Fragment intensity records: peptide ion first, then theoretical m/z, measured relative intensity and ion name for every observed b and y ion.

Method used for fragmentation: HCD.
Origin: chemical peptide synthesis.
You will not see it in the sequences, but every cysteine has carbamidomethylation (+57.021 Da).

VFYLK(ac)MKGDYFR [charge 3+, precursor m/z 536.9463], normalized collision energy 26
247.144[80] b2
485.251[30] y3
543.774[110] y8++
600.316[170] y9++
657.299[60] y5
681.847[999] y10++
755.382[440] y11++
785.394[30] y6
916.435[50] y7
1086.540[20] y8

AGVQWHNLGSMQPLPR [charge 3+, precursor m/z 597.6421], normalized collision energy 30
129.066[10] b2
175.119[50] y1
228.134[80] b3
241.658[80] y4++
272.172[140] y2
356.193[20] b4
385.256[30] y3
482.309[999] y4
525.759[50] b10++
610.367[150] y5
625.327[70] y11++
679.331[40] b6
718.367[40] y12++
741.408[70] y6
782.396[40] y13++
793.374[50] b7
828.440[70] y7
831.930[10] y14++
860.441[40] y15++
885.461[110] y8
906.458[60] b8
963.480[50] b9
998.545[30] y9
1050.512[80] b10
1112.588[40] y10
1181.552[20] b11

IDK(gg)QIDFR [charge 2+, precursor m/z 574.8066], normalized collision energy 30
175.119[140] y1
229.118[80] b2
322.187[999] y2
437.214[340] y3
460.751[330] y6++
471.256[160] b3
518.265[290] y7++
550.298[340] y4
599.315[180] b4
678.357[529] y5
712.399[30] b5
827.426[70] b6
920.495[230] y6
1035.522[430] y7

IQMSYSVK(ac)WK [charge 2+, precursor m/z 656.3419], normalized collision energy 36
147.113[120] y1
242.150[999] b2
333.192[460] y2
373.190[40] b3
503.298[849] y3
602.366[210] y4
689.398[420] y5
852.461[200] y6
939.493[450] y7
1070.534[589] y8
1198.593[20] y9

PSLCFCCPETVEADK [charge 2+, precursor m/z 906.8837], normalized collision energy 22
147.113[100] y1
262.140[110] y2
298.176[140] b3
333.177[340] y3
458.207[410] b4
462.219[470] y4
561.288[130] y5
605.275[320] b5
662.336[110] y6
678.284[80] y11++
758.299[340] y12++
765.306[370] b6
814.841[829] y13++
858.357[290] y14++
888.431[999] y8
925.336[430] b7
1048.462[629] y9
1151.432[110] b9
1208.492[869] y10
1252.479[90] b10
1351.548[280] b11
1355.561[779] y11
1480.591[280] b12
1515.591[729] y12
1666.655[80] b14

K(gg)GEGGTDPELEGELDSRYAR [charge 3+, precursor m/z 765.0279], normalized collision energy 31
175.119[40] y1
300.167[70] b2
326.680[90] y5++
429.209[130] b3
440.735[20] y7++
486.231[30] b4
533.767[60] y9++
543.252[20] b5
598.289[20] y10++
644.300[10] b6
652.353[50] y5
654.831[60] y11++
719.352[10] y12++
767.878[999] y13++
825.392[60] y14++
875.916[70] y15++
904.427[110] y16++
932.937[390] y17++
985.422[20] b9
997.458[200] y18++
1025.969[320] y19++
1066.528[10] y9

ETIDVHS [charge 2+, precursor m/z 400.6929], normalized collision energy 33
231.098[30] b2
243.109[999] y2
342.177[320] y3
457.204[839] y4
570.288[230] y5
671.336[40] y6

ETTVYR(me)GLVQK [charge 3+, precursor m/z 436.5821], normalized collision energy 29
147.113[120] y1
231.098[50] b2
275.171[50] y2
357.735[80] y6++
374.240[40] y3
439.266[999] y7++
488.801[430] y8++
539.324[410] y9++
544.345[40] y5
589.848[50] y10++
877.525[20] y7

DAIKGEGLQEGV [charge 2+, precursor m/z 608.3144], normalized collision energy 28
118.086[470] y1
175.108[999] y2
187.071[400] b2
300.155[270] b3
304.150[380] y3
392.714[140] b8++
428.250[50] b4
432.209[270] y4
456.743[370] b9++
485.272[549] b5
515.282[90] y10++
521.264[330] b10++
545.293[20] y5
549.775[140] b11++
602.314[60] y6
614.314[450] b6
671.336[350] b7
784.420[749] b8
788.378[110] y8
912.479[719] b9
916.473[360] y9
1029.557[90] y10
1041.521[350] b10
1098.543[150] b11

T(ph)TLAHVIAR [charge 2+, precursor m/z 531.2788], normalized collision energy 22
175.119[210] y1
246.156[120] y2
283.069[80] b2
333.706[190] y6++
359.240[390] y3
390.248[549] y7++
396.153[190] b3
440.772[739] y8++
458.309[430] y4
467.190[80] b4
595.367[999] y5
666.405[909] y6
779.489[230] y7
816.402[60] b7
880.536[180] y8

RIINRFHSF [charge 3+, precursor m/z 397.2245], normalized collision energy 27
166.086[300] y1
253.118[250] y2
270.192[30] b2
327.214[170] b5++
383.277[20] b3
390.177[10] y3
400.748[140] b6++
469.278[999] b7++
497.319[10] b4
512.794[270] b8++
800.489[30] b6
920.474[10] y7

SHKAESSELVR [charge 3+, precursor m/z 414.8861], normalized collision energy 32
175.119[599] y1
194.139[40] y3++
225.098[460] b2
274.187[440] y2
277.140[50] b5++
320.656[70] b6++
353.193[40] b3
387.271[999] y3
424.230[90] b4
428.693[70] b8++
509.780[60] y9++
516.314[649] y4
553.273[100] b5
603.346[430] y5
640.305[50] b6
690.378[270] y6
819.421[60] y7
856.380[40] b8
890.458[100] y8

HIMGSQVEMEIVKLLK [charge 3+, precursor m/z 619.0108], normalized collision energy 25
147.113[210] y1
251.150[480] b2
260.197[90] y2
327.655[60] b6++
357.268[50] y6++
373.281[100] y3
377.189[180] b7++
382.191[50] b3
421.789[40] y7++
439.212[10] b4
441.711[210] b8++
487.309[220] y8++
501.376[110] y4
507.231[50] b9++
526.244[50] b5
551.831[110] y9++
571.752[130] b10++
600.444[210] y5
601.365[90] y10++
628.294[40] b11++
654.303[509] b6
677.828[50] b12++
713.528[250] y6
737.421[100] y13++
753.371[300] b7
798.418[170] b14++
802.941[999] y14++
842.571[320] y7
854.960[120] b15++
859.483[270] y15++
882.414[340] b8
973.611[320] y8
1013.454[70] b9
1102.654[190] y9
1142.497[90] b10
1201.722[20] y10
1255.581[20] b11
1354.649[20] b12